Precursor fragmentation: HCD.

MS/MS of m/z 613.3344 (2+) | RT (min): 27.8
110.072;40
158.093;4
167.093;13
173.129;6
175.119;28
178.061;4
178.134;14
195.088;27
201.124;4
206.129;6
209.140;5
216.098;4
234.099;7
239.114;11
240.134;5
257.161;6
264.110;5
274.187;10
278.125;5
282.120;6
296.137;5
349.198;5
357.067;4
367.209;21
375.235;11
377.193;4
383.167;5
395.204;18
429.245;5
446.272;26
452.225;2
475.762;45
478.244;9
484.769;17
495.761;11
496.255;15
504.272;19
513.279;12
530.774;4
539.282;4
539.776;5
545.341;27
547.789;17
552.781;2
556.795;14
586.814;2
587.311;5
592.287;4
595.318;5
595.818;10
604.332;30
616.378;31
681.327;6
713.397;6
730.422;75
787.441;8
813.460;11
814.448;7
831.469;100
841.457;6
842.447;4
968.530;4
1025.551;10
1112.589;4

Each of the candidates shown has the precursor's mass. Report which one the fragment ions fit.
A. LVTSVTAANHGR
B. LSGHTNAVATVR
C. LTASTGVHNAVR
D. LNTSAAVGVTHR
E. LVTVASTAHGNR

B, which is LSGHTNAVATVR.

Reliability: very strong
Annotation: 110.072 imm. H; 158.093 y1-NH3; 167.093 int. GH-CO; 173.129 a2; 175.119 y1; 195.088 int. GH; 201.124 b2; 216.098 int. TN; 239.114 int. HT; 240.134 b3-H2O; 257.161 y2-NH3; 264.110 int. SGH-H2O; 274.187 y2; 278.125 int. GHT-H2O; 282.120 int. SGH; 296.137 int. GHT; 367.209 a4; 375.235 y3; 377.193 b4-H2O; 383.167 int. SGHT; 395.204 b4; 429.245 y4-NH3; 446.272 y4; 475.762 y9-H2O²⁺; 478.244 b5-H2O; 484.769 y9²⁺; 496.255 b5; 504.272 y10-H2O²⁺; 513.279 y10²⁺; 545.341 y5; 547.789 y11-H2O²⁺; 556.795 y11²⁺; 592.287 b6-H2O; 604.332 precursor-H2O²⁺; 616.378 y6; 681.327 b7; 713.397 y7-NH3; 730.422 y7; 813.460 y8-H2O; 814.448 y8-NH3; 831.469 y8; 968.530 y9; 1025.551 y10; 1112.589 y11